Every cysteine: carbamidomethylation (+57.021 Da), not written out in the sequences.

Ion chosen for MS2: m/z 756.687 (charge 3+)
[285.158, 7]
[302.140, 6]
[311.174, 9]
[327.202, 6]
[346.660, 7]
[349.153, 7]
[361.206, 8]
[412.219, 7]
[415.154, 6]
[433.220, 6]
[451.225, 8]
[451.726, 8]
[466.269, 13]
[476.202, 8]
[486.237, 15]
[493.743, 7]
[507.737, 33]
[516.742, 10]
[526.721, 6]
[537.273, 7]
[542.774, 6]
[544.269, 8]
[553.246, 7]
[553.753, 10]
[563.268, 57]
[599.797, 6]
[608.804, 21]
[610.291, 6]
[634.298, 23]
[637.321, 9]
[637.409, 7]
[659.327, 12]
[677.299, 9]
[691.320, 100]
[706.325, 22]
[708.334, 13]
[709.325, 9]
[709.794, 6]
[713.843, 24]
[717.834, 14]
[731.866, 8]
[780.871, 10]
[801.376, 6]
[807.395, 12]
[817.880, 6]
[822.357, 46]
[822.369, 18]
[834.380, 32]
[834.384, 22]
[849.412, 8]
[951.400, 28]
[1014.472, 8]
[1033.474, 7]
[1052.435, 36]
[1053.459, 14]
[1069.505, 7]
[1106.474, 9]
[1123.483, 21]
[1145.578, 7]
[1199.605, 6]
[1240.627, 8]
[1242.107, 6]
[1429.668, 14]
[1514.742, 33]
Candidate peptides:
1) MPSAVGYQPTLATEMGAMQER (99%)
Share of listed intensity explained: 52%; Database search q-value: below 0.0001; Protein's organism: Flavobacterium johnsoniae; Observed mass: 2267.039 Da; Stretches of unproven order: M1-V5, G6-Y7, P9-L11, M18-R21
Ion assignments: 563.27 y(4), 634.30 y(5), 691.32 y(6), 822.36 y(7), 951.40 y(8), 476.20 y(8)(2+), 1052.44 y(9), 526.72 y(9)(2+), 1123.48 y(10), 717.83 y(13)(2+), 486.24 b(5), 706.33 b(7), 834.38 b(8), 1145.58 b(11), 1106.47 y(10)-17, 553.25 y(10)-18(2+), 709.33 y(13)-17(2+), 1014.47 b(10)-18, 1429.67 b(14)-17, 412.22 int(PSAVG), 553.75 y(10)-18(2+) 13C

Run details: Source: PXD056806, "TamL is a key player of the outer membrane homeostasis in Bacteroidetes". The sample originates from Flavobacterium johnsoniae. The sample: medium: CYE medium. Proteins were subjected to digestion with trypsin. MS instrument: timsTOF Pro.